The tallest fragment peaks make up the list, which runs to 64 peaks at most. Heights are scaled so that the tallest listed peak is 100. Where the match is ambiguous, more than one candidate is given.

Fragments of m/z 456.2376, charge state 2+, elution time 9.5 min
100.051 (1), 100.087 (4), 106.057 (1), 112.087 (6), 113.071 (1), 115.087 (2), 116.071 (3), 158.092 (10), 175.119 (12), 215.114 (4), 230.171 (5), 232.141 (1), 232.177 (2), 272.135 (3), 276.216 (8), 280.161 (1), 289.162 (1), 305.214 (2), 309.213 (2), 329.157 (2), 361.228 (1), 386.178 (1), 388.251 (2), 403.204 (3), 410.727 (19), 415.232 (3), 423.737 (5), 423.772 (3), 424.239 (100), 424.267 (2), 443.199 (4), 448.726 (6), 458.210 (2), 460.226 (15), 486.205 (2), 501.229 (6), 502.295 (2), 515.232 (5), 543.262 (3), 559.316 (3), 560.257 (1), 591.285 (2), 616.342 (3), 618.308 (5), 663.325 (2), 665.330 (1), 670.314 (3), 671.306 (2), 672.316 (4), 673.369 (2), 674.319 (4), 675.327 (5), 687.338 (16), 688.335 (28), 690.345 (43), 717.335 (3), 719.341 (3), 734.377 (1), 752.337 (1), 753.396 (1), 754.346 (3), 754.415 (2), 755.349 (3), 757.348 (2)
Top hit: [+304.2071]-M[+15.9949]GGGGGR
How sure: high, 90%
Could also be: none found
PTMs: a TMTpro tag on the N-terminus and oxidation on M1; Formula: C29[13C]7H63N11[15N]2O12S; Calculated mass: 910.4615 Da; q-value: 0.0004; Precursor neutral mass: 910.461 Da
Matched peaks:
ion	m/z
y(1)	175.12
y(2)	232.14
y(3)	289.16
y(5)	403.20
y(6)	460.23
y(1)-NH3	158.09
y(2)-NH3	215.11
y(3)-NH3	272.14
y(4)-NH3	329.16
y(5)-NH3	386.18
y(6)-NH3	443.20
b(3)-CH4SO	502.30
b(4)-CH4SO	559.32
b(6)-H2O	719.34
precursor-CH4SO++	424.24
Imm-R-NH3	112.09
tag ion	305.21

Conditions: Organism(s): Arabidopsis thaliana. The sample: material: seedlings; medium: MS solid medium. Digest: trypsin. Mass spectrometer: Q Exactive HF. Fragmentation method: HCD.